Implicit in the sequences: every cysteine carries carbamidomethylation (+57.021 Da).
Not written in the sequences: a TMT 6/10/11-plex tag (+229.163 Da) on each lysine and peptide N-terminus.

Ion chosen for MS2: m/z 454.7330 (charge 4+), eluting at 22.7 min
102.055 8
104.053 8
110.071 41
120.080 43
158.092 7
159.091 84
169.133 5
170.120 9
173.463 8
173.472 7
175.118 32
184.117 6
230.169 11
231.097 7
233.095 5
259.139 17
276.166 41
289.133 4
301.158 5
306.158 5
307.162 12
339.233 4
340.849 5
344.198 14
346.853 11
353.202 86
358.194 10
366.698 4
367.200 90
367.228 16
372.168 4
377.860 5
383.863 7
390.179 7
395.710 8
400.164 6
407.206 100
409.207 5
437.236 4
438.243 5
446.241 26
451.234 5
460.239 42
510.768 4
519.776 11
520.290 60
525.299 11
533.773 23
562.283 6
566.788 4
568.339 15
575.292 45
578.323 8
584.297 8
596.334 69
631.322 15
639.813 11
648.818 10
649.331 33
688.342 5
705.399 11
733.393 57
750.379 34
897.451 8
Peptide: HTGAHWFTELMTR (near certain)
Calculated monoisotopic mass: 1814.9089 Da; Share of listed intensity explained: 79%; Bond coverage: 11 of 12; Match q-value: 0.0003; Protein match: Alpha,alpha-trehalose phosphate synthase subunit-like protein (CTHT_0055710, G0SC30); Position in protein: 598-610; Precursor neutral mass: 1814.903 Da
Fragment matches: 175.118: y1, 276.166: y2, 407.206: y3, 520.290: y4, 649.331: y5, 750.379: y6, 897.451: y7, 367.228: b1, 184.117: b1++, 525.299: b3, 596.334: b4, 733.393: b5, 367.200: b5++, 460.239: b6++, 307.162: b6+++, 533.773: b7++, 584.297: b8++, 648.818: b9++, 158.092: y1-NH3, 259.139: y2-NH3, 390.179: y3-NH3, 631.322: y5-H2O, 578.323: b4-H2O, 358.194: b5-H2O++, 451.234: b6-H2O++, 575.292: b8-H2O++, 639.813: b9-H2O++, 339.233: a1, 568.339: a4, 705.399: a5, 231.097: int TE, 233.095: int MT, 102.055: imm E, 104.053: imm M, 110.071: imm H, 120.080: imm F, 159.091: imm W, 230.169: whole tag

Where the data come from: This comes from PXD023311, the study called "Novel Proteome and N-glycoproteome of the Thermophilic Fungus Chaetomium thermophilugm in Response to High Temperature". Organism of origin: Thermochaetoides thermophila. The sample: strain: CGMCC 3.17990; material: mycelium; medium: CCM medium; time: 3 days growth; temperature: 30, 50 and 55 °C mixed in one TMT set; fraction: 4. Proteins were proteolysed with trypsin. Fragmentation by HCD; spectra measured on Q Exactive Plus.